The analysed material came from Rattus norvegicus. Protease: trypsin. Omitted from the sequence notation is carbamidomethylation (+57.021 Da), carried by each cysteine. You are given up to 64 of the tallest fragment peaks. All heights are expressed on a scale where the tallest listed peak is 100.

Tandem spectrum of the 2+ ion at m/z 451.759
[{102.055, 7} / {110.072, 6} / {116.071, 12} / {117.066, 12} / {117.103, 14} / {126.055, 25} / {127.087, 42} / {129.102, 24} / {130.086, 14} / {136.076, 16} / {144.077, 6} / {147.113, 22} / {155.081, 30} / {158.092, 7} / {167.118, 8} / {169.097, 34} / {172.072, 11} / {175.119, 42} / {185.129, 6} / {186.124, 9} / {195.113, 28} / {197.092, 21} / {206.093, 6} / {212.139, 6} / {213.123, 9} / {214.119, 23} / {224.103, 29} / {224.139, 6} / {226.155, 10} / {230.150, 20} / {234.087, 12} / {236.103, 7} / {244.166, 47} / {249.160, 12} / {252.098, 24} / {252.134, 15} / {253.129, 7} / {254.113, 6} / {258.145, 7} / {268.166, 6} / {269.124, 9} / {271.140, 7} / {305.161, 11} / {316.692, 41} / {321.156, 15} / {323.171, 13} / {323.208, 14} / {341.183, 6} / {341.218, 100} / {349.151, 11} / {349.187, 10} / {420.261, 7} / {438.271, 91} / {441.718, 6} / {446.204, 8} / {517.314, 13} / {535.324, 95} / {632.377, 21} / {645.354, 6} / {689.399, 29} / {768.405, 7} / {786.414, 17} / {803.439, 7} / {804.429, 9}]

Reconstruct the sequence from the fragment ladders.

The precursor sits at m/z 451.759 with charge 2+, so the neutral mass is 901.503 Da.

y series, reading in from the C-terminus, initial value water plus a proton (19.018):
y1 147.113: +128.095 = K
y2 244.166: +97.053 = P
y3 341.218: +97.052 = P
y4 438.271: +97.053 = P
y5 535.324: +97.053 = P
y6 632.377: +97.053 = P
y7 689.399: +57.022 = G
y8 803.439: +114.040 = N
Remaining mass between the last y ion and MH+: 99.07 = V

b ions in order from the N-terminus, measured from a proton (1.007):
b2 214.119: +213.112 = a gap that could be G + R, or N + V
b3 271.140: +57.021 = G

So the match is VNGPPPPPK, and its mass works out to 901.502 Da.

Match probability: 0.99
Peaks accounted for:
| m/z | ion |
|---|---|
| 147.113 | y1 |
| 244.166 | y2 |
| 341.218 | y3 |
| 438.271 | y4 |
| 535.324 | y5 |
| 268.166 | y5 2+ |
| 632.377 | y6 |
| 316.692 | y6 2+ |
| 689.399 | y7 |
| 803.439 | y8 |
| 214.119 | b2 |
| 271.140 | b3 |
| 129.102 | y1-H2O |
| 130.086 | y1-NH3 |
| 226.155 | y2-H2O |
| 323.208 | y3-H2O |
| 420.261 | y4-H2O |
| 786.414 | y8-NH3 |
| 197.092 | b2-NH3 |
| 253.129 | b3-H2O |
| 254.113 | b3-NH3 |
| 186.124 | a2 |
| 127.087 | int. GP-CO |
| 144.077 | int. NG-CO |
| 155.081 | int. GP |
| 167.118 | int. PP-CO |
| 172.072 | int. NG |
| 195.113 | int. PP |
| 252.134 | int. GPP |
| 269.124 | int. NGP |
| 349.187 | int. GPPP |